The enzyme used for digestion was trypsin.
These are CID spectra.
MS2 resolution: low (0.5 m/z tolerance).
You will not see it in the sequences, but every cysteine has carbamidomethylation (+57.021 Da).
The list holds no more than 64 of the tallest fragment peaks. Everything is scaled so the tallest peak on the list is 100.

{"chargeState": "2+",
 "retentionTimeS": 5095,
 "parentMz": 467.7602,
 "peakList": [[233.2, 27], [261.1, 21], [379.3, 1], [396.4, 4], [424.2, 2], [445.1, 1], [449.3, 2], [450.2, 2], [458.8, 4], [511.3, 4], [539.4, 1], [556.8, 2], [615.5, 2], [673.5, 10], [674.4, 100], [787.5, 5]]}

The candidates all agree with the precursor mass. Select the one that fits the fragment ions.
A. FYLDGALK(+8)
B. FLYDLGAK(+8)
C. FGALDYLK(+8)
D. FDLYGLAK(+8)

Option B. Matched b and y ion counts: 5 for A, 7 for B, 1 for C and 3 for D.

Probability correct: 99%
Annotation: a2 = 233.2; b2 = 261.1; precursor-H2O++ = 458.8; b4 = 539.4; y6 = 674.4; y7 = 787.5